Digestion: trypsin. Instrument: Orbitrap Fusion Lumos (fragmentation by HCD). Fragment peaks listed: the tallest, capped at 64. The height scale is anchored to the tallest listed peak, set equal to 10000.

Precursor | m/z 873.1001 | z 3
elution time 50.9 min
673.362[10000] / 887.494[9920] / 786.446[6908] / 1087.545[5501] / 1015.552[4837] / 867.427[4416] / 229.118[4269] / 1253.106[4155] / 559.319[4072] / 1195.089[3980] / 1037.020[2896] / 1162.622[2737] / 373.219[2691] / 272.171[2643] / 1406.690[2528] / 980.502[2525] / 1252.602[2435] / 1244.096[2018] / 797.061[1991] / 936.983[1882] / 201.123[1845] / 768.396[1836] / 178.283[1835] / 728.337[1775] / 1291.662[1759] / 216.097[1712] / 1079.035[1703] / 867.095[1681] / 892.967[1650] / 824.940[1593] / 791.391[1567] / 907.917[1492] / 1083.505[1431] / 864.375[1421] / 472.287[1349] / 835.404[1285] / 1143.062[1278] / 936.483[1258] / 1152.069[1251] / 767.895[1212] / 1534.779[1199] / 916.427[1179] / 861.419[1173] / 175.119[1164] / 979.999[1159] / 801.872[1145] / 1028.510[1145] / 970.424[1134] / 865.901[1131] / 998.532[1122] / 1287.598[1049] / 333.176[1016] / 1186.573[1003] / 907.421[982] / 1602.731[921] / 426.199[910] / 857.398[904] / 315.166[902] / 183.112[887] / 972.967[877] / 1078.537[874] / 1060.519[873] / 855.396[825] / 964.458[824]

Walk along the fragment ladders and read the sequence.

For precursor m/z 873.1001 and charge 3+: neutral mass 2616.278 Da.

Take water plus a proton (19.018) as the start and read the y series from the C-terminus:
y1 175.119: +156.101 = R
y2 272.171: +97.052 = P
y3 373.219: +101.048 = T
y4 472.287: +99.068 = V
y5 559.319: +87.032 = S
y6 673.362: +114.043 = N
y7 786.446: +113.084 = L/I
y8 887.494: +101.048 = T
y9 1015.552: +128.058 = Q
y10 1162.622: +147.070 = F
y11 1291.662: +129.040 = E
y12 1406.690: +115.028 = D
y13 1534.779: +128.089 = K
Spacing between the final y ion and MH+: 1082.51 = an open gap

With a proton (1.007) as the starting point, the b ladder from the N-terminus reads:
b2 229.118: +228.111 = a gap (could be D + L/I, or E + V, or M + P, in either order)
b 970.424: +741.306 = an open gap
b 1083.505: +113.081 = L/I
b 1602.731: +519.226 = an open gap

The steps fix <gap 228.111><gap 741.306>LKDEFQTLNSVTPR, where a mass stands for residues that they leave open. Any L could be I.

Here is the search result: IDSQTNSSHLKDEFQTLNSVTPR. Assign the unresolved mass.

Gap 228.111 -> ID (228.111)
Gap 741.306 -> SQTNSSH (741.304)
The whole peptide comes to 2616.278 Da, against 2616.278 measured.

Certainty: 99%
Fragment matches: 175.119: y1, 201.123: a2, 216.097: int SQ, 229.118: b2, 272.171: y2, 315.166: int LNS, 373.219: y3, 426.199: b4-H2O, 472.287: y4, 559.319: y5, 673.362: y6, 728.337: b13++, 767.895: y13++, 768.396: y13++ iso1, 786.446: y7, 797.061: y21+++, 801.872: b14++, 835.404: y22+++, 865.901: b15++, 867.095: prec-H2O+++, 867.427: prec-NH3+++, 887.494: y8, 892.967: y15++, 907.421: b16-H2O++, 907.917: b16-NH3++, 916.427: b16++, 936.483: y16++, 936.983: y16++ iso1, 964.458: b17-NH3++, 970.424: b9, 972.967: b17++, 979.999: y17++, 980.502: y17++ iso1, 998.532: y9-NH3, 1015.552: y9, 1028.510: y18-NH3++, 1037.020: y18++, 1078.537: y19-H2O++, 1079.035: y19-NH3++, 1083.505: b10, 1087.545: y19++, 1143.062: y20-NH3++, 1162.622: y10, 1186.573: y21-NH3++, 1195.089: y21++, 1244.096: y22-NH3++, 1252.602: y22++, 1253.106: y22++ iso1, 1291.662: y11, 1406.690: y12, 1534.779: y13, 1602.731: b14